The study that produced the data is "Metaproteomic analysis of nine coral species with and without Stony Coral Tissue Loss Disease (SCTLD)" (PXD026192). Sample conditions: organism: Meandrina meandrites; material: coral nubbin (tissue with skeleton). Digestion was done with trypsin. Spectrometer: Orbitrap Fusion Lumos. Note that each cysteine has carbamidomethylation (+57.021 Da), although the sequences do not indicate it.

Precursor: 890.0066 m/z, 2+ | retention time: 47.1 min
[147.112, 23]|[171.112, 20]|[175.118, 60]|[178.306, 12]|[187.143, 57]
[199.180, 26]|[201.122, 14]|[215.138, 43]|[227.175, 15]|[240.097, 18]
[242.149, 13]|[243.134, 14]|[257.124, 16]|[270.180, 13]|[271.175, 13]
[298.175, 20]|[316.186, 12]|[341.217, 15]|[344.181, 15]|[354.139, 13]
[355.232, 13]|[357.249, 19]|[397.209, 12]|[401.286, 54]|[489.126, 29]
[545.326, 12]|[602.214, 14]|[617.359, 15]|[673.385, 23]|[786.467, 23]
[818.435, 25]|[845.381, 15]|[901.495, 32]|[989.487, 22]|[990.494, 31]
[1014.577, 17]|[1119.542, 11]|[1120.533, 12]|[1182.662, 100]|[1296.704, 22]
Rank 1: unassigned
Precursor neutral mass: 1777.999 Da